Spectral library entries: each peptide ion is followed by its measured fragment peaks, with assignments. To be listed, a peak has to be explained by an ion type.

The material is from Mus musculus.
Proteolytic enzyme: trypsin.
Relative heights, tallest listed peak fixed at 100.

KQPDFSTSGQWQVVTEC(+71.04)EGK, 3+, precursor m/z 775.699
101.071	21	immonium Q
120.081	14	b2-H2O++
129.102	46	y1-H2O
147.113	7	y1
159.092	92	immonium W
171.076	4	internal ST-H2O
186.088	7	internal GQ
189.086	4	internal ST
200.139	5	internal QV-CO
204.134	18	y2
213.087	15	internal PD
228.134	6	internal QV
239.150	19	b2-H2O
240.134	21	b2-NH3
257.160	13	b2
273.120	7	internal SGQ
304.096	6	internal EC(+71.04)
333.177	10	y3
360.155	8	y6-H2O++
414.215	6	internal WQV
447.188	4	internal PDFS
469.243	5	b4
507.223	37	y4
523.253	6	y9-H2O++
599.278	4	b5-NH3
616.309	9	b5
618.254	7	y5-H2O
631.793	9	b11++
636.263	23	y5
687.315	6	b12-NH3++
695.821	9	b12++
703.343	5	b6
719.311	4	y6-H2O
737.313	78	y6
745.348	5	b13++
786.372	5	b7-H2O
804.385	9	b7
818.368	5	y7-H2O
836.381	100	y7
891.421	9	b8
917.444	4	y8-H2O
935.450	67	y8
948.439	10	b9
1045.490	4	y9-H2O
1046.482	21	y9-NH3
1058.484	4	b10-H2O
1063.507	22	y9
1076.500	52	b10
1249.583	11	y10
1262.589	11	b11
1390.636	4	b12
Certainty: probable, 90%